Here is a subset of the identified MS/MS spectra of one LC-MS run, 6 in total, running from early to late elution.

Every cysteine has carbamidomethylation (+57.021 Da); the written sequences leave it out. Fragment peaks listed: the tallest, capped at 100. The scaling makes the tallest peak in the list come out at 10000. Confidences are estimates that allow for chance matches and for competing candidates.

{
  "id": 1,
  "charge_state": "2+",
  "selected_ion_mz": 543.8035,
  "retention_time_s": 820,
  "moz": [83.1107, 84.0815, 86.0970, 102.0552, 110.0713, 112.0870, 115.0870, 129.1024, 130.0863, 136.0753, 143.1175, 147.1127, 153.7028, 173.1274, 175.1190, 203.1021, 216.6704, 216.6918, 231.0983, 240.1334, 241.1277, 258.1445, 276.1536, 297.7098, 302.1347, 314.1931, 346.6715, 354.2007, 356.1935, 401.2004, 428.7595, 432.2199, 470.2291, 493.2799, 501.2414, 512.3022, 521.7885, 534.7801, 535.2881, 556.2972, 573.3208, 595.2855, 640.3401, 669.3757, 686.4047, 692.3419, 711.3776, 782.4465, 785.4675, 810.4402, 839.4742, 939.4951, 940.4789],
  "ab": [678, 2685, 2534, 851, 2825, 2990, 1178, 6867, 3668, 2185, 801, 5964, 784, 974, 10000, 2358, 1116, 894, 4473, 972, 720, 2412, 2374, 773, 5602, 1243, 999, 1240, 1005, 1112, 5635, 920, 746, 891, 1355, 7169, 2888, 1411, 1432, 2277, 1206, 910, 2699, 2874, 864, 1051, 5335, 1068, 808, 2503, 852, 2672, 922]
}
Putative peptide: TEAVLGANRR, 99%
Modified residues: none
Measured neutral mass: 1085.592 Da
Marked peaks: 86.0970: imm L/I, 102.0552: imm E, 112.0870: imm R-NH3, 175.1190: y1, 203.1021: a2, 231.0983: b2, 302.1347: b3, 314.1931: y2-NH3, 356.1935: int. LGAN, 401.2004: b4, 428.7595: y8++, 493.2799: y9++, 535.2881: precursor-NH3++, 556.2972: y5-NH3, 573.3208: y5, 669.3757: y6-NH3, 686.4047: y6, 785.4675: y7, 839.4742: y8-NH3

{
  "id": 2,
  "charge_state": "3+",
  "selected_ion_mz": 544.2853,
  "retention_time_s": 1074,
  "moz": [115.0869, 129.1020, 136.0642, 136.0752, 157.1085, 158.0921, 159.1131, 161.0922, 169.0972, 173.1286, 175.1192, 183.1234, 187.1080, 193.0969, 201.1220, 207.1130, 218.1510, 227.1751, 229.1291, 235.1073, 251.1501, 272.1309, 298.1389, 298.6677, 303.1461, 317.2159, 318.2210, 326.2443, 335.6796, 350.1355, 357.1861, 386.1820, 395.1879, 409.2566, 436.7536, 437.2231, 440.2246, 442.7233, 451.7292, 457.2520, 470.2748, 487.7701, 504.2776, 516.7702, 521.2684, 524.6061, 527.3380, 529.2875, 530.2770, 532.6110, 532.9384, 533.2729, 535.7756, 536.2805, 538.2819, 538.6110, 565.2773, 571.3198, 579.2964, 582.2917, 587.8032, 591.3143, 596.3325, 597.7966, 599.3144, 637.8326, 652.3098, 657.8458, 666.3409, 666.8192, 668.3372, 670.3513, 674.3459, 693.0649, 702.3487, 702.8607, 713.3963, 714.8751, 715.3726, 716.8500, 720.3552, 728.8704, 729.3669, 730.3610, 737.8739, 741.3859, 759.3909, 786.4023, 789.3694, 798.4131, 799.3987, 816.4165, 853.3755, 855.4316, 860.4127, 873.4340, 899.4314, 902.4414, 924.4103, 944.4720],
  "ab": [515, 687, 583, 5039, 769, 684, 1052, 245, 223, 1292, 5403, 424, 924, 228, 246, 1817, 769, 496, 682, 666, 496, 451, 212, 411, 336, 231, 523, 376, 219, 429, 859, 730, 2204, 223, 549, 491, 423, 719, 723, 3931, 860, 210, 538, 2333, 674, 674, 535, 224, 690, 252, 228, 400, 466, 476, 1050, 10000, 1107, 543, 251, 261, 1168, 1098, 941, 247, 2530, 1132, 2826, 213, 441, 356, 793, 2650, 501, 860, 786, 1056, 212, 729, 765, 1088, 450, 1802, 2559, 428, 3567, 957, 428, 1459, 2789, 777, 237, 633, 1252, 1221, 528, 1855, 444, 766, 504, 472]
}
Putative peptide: RAELEAAGGYRPANR, 99%
Modified residues: none
Measured neutral mass: 1629.834 Da
Marked peaks: 136.0752: imm Y, 157.1085: y1-H2O, 158.0921: y1-NH3, 169.0972: int. PA, 175.1192: y1, 229.1291: y4++, 298.6677: y5-NH3++, 335.6796: b6++, 357.1861: b3, 437.2231: y8-NH3++, 440.2246: y4-NH3, 457.2520: y4, 470.2748: b4, 516.7702: y10++, 538.2819: precursor-H2O+++, 538.6110: precursor-NH3+++, 571.3198: a5, 582.2917: b5-NH3, 587.8032: b11++, 596.3325: y5-NH3, 599.3144: b5, 637.8326: y12++, 670.3513: b6, 702.3487: y13++, 713.3963: a7, 720.3552: b14-NH3++, 728.8704: b14++, 729.3669: y14-NH3++, 737.8739: y14++, 741.3859: b7, 759.3909: y6-NH3, 798.4131: b8, 816.4165: y7-NH3, 855.4316: b9, 873.4340: y8-NH3, 944.4720: y9-NH3

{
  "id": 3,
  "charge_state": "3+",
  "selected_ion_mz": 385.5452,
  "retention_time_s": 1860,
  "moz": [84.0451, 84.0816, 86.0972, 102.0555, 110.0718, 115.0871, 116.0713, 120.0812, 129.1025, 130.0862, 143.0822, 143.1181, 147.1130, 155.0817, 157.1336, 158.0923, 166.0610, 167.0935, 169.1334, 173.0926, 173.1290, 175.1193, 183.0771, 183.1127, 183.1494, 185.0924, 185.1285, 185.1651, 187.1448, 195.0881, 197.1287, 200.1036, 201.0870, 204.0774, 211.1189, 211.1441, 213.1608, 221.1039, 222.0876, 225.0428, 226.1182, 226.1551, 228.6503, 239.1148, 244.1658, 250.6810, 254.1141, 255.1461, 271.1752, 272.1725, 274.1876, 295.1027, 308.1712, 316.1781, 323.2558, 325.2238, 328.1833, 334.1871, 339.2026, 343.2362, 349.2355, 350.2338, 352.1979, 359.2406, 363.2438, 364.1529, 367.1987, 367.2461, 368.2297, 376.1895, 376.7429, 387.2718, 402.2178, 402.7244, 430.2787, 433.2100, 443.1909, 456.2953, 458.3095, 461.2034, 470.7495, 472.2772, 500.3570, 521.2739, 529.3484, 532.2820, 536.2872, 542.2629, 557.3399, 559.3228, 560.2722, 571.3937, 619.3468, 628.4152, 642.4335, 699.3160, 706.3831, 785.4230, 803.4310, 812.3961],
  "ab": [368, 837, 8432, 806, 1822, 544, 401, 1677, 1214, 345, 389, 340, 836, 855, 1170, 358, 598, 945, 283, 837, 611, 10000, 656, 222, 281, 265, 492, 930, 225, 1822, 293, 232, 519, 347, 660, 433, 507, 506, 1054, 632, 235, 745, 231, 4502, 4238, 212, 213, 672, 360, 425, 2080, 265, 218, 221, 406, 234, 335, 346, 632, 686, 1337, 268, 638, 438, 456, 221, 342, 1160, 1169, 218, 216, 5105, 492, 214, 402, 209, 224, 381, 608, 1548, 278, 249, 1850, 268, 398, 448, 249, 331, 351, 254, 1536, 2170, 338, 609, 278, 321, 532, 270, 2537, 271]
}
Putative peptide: LTHPSFEVPK, 99%
Modified residues: none
Measured neutral mass: 1153.614 Da
Marked peaks: 84.0451: imm E-H2O, 84.0816: imm K-NH3, 86.0972: imm L/I, 102.0555: imm E, 110.0718: imm H, 120.0812: imm F, 129.1025: y1-H2O, 130.0862: y1-NH3, 147.1130: y1, 187.1448: a2, 197.1287: b2-H2O, 226.1551: y2-H2O, 244.1658: y2, 325.2238: y3-H2O, 334.1871: b3-H2O, 343.2362: y3, 352.1979: b3, 364.1529: int. SFE, 376.1895: int. FEV, 402.2178: y7++, 461.2034: int. PSFE, 470.7495: y8++, 472.2772: y4, 521.2739: y9++, 536.2872: b5, 560.2722: int. PSFEV, 619.3468: y5, 706.3831: y6, 785.4230: y7-H2O, 803.4310: y7, 812.3961: b7

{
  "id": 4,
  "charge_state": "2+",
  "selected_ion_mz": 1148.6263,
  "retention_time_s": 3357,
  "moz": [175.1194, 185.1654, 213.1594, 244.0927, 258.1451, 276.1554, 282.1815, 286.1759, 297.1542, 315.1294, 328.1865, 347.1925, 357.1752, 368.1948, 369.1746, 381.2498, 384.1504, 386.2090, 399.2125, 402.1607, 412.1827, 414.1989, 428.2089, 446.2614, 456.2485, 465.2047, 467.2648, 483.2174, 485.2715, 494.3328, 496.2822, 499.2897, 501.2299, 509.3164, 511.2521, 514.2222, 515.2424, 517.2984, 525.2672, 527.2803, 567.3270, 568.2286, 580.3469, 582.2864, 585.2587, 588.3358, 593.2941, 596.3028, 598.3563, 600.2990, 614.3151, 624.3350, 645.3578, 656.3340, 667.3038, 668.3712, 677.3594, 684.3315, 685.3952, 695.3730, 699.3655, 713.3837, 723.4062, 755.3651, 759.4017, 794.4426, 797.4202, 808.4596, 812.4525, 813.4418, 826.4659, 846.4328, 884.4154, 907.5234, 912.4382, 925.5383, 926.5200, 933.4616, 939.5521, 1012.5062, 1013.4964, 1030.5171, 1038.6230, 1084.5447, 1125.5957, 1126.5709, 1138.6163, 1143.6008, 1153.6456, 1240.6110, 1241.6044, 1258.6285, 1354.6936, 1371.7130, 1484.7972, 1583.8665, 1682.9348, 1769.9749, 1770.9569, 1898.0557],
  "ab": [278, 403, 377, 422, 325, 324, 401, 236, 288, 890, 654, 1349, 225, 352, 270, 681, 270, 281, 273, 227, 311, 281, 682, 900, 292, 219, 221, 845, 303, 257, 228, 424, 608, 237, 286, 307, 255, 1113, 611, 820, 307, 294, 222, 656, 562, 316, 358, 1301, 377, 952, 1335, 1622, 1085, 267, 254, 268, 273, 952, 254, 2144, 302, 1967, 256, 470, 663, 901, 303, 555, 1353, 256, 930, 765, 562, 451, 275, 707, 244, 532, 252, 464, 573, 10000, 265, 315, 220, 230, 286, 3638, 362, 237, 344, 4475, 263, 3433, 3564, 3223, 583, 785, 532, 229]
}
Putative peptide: LVDAGASVVLLDLPSSNGAAVAEK, 99%
Modified residues: none
Measured neutral mass: 2295.238 Da
Marked peaks: 185.1654: a2, 213.1594: b2, 244.0927: int. DAG, 258.1451: y2-H2O, 276.1554: y2, 286.1759: int. SVV, 315.1294: int. DAGA, 328.1865: b3, 347.1925: y3, 446.2614: y4, 456.2485: b5, 499.2897: y5-H2O, 514.2222: int. PSSNGA, 517.2984: y5, 527.2803: b6, 588.3358: y6, 596.3028: b7-H2O, 614.3151: b7, 645.3578: y7, 677.3594: y14-H2O++, 695.3730: b8-H2O, 713.3837: b8, 759.4017: y8, 794.4426: b9-H2O, 812.4525: b9, 846.4328: y9, 907.5234: b10-H2O, 925.5383: b10, 933.4616: y10, 1012.5062: y11-H2O, 1013.4964: y11-NH3, 1030.5171: y11, 1038.6230: b11, 1125.5957: y12-H2O, 1126.5709: y12-NH3, 1143.6008: y12, 1153.6456: b12, 1240.6110: y13-H2O, 1241.6044: y13-NH3, 1258.6285: y13, 1354.6936: y14-NH3, 1371.7130: y14, 1484.7972: y15, 1583.8665: y16, 1682.9348: y17, 1769.9749: y18

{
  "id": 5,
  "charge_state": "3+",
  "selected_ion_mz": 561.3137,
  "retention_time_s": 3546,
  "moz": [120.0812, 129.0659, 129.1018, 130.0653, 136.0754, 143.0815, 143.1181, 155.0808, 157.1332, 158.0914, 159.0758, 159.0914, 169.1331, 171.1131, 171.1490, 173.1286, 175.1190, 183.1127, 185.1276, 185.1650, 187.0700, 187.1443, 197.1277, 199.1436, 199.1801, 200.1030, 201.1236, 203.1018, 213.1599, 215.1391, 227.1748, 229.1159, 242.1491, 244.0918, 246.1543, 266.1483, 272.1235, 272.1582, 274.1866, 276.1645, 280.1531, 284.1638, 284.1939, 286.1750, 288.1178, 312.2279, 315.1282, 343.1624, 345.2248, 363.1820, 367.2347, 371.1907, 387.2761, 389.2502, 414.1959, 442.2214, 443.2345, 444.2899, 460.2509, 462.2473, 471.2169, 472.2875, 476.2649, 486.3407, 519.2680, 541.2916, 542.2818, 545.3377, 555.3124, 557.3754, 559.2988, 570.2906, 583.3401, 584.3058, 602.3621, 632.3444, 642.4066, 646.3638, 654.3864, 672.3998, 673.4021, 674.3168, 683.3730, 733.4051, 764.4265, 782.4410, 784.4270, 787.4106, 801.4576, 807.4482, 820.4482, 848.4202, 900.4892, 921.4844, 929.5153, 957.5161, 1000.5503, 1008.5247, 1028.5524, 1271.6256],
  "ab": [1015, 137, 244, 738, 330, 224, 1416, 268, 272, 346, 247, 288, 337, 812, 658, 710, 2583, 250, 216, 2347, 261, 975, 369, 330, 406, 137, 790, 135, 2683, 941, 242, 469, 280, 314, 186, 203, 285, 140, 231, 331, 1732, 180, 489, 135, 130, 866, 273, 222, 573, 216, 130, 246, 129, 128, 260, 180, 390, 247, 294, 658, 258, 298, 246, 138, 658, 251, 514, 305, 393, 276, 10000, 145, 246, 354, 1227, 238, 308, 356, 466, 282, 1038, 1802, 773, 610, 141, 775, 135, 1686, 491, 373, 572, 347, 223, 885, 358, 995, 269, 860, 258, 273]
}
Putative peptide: VLVVGDAAGLLDPWTR, 99%
Modified residues: none
Measured neutral mass: 1680.919 Da
Marked peaks: 129.0659: int. AG, 143.0815: int. AA, 143.1181: int. GL-CO, 158.0914: y1-NH3, 159.0758: int. DA-CO, 159.0914: imm W, 171.1131: int. GL, 171.1490: int. VV-CO, 175.1190: y1, 185.1650: a2, 187.0700: int. DA, 199.1436: int. VV, 199.1801: int. LL-CO, 200.1030: int. AAG, 213.1599: b2, 227.1748: int. LL, 242.1491: int. AGL, 244.0918: int. GDA, 272.1235: int. VGD, 276.1645: y2, 280.1531: y4++, 312.2279: b3, 315.1282: int. GDAA, 343.1624: int. VGDA, 371.1907: int. VVGD, 462.2473: y3, 541.2916: y4-H2O, 555.3124: precursor-H2O+++, 559.2988: y4, 583.3401: b6, 654.3864: b7, 764.4265: b9-H2O, 782.4410: b9, 787.4106: y6, 900.4892: y7, 957.5161: y8, 1028.5524: y9

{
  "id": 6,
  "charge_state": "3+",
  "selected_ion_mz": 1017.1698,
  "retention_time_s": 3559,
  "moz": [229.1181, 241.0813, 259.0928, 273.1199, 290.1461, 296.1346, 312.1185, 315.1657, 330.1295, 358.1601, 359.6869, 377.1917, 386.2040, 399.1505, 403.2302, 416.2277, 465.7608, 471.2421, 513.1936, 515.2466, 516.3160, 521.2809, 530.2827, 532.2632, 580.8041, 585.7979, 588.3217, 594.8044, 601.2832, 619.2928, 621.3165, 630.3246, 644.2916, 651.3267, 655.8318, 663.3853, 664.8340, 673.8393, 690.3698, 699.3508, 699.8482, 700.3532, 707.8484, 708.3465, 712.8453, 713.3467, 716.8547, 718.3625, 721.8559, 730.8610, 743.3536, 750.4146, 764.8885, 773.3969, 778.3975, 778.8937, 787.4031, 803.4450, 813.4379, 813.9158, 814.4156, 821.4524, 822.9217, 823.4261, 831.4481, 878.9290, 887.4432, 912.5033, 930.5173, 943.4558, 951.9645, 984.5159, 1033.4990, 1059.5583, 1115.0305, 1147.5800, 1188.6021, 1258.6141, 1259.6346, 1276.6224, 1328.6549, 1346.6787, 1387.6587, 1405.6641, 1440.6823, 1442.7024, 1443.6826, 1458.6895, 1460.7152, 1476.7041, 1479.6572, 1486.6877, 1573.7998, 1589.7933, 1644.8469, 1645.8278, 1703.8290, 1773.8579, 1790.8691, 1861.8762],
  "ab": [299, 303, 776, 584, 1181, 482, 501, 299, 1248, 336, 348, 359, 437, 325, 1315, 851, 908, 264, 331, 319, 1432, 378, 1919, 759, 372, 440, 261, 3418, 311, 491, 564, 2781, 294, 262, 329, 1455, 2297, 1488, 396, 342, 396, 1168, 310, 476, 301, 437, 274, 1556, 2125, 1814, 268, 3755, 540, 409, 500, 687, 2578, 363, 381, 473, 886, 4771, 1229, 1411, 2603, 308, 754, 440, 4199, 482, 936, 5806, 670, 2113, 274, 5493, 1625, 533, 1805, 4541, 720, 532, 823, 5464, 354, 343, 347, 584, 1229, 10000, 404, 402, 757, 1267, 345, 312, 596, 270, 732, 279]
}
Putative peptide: GHTVHSVLVEEASNIAEEYYASFLLDR, 98%
Modified residues: none
Measured neutral mass: 3048.488 Da
Marked peaks: 229.1181: int. VE, 241.0813: int. EE-H2O, 259.0928: int. EE, 273.1199: y2-NH3, 290.1461: y2, 296.1346: b3, 312.1185: int. EEA-H2O, 315.1657: int. SNI, 330.1295: int. EEA, 358.1601: int. VEE, 359.6869: b7++, 377.1917: b4-H2O, 386.2040: y3-NH3, 403.2302: y3, 416.2277: b8++, 465.7608: b9++, 471.2421: int. LVEE, 516.3160: y4, 521.2809: b10-H2O++, 530.2827: b10++, 532.2632: b5, 585.7979: b11-H2O++, 594.8044: b11++, 601.2832: b6-H2O, 619.2928: b6, 621.3165: b12-H2O++, 630.3246: b12++, 663.3853: y5, 664.8340: b13-H2O++, 673.8393: b13++, 690.3698: a7, 700.3532: b7-H2O, 718.3625: b7, 721.8559: b14-H2O++, 730.8610: b14++, 750.4146: y6, 778.3975: b15-H2O++, 778.8937: b15-NH3++, 787.4031: b15++, 803.4450: y7-H2O, 813.4379: b8-H2O, 813.9158: b16-H2O++, 814.4156: b16-NH3++, 821.4524: y7, 822.9217: b16++, 823.4261: b16++ M+1, 831.4481: b8, 878.9290: b17-NH3++, 887.4432: b17++, 912.5033: b9-H2O, 930.5173: b9, 943.4558: b18-NH3++, 951.9645: b18++, 984.5159: y8, 1033.4990: b19++, 1059.5583: b10, 1115.0305: b20++, 1147.5800: y9, 1188.6021: b11, 1258.6141: y10-H2O, 1259.6346: b12, 1276.6224: y10, 1328.6549: b13-H2O, 1346.6787: b13, 1387.6587: y11-H2O, 1405.6641: y11, 1442.7024: b14-H2O, 1443.6826: b14-NH3, 1458.6895: y12-H2O, 1460.7152: b14, 1476.7041: y12, 1573.7998: b15, 1589.7933: y13, 1644.8469: b16, 1703.8290: y14, 1790.8691: y15

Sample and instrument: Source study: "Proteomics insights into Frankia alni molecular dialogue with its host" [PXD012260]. The sample material stems from Frankia alni ACN14a. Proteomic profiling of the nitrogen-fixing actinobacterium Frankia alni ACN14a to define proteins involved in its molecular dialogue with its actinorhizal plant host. Sample conditions: strain: ACN14a. The digest was prepared with trypsin. Source instrument: Q Exactive.